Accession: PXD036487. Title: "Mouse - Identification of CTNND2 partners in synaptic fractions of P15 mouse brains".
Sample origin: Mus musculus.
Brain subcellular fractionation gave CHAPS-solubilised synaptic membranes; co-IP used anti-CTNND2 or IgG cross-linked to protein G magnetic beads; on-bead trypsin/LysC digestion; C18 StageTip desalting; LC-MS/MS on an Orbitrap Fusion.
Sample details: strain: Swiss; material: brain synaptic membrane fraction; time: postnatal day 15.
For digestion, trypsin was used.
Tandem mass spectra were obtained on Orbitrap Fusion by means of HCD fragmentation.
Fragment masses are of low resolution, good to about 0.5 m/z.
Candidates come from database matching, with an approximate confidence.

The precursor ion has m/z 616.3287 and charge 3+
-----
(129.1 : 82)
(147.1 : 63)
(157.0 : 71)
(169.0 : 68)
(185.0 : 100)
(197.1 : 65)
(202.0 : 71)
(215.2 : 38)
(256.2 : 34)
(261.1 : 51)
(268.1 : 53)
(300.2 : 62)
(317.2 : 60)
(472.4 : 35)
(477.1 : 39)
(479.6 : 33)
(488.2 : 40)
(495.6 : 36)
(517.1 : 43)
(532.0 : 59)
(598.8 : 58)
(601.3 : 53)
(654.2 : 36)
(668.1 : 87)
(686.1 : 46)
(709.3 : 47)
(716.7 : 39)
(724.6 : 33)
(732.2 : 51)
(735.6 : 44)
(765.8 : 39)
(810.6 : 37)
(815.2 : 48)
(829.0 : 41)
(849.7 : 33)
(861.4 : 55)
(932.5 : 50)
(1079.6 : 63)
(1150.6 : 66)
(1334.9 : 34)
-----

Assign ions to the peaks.
147.1 = y1 +K; 261.1 = y2 +N; 488.2 = y4 +KV; 601.3 = y5 +L; 861.4 = y7 +EM; 932.5 = y8 +A; 1079.6 = y9 +F; 1150.6 = y10 +A; 668.1 = y12²⁺ +AL; 765.8 = y14²⁺ +PV; 202.0 = b2 +SN; 317.2 = b3 +D; 185.0 = b2-NH3

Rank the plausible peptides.
#1 SNDPVALAFAEMLKVNK (0.98)

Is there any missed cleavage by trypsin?
Yes: after K14 (1 in all).

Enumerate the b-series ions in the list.
b2 and b3.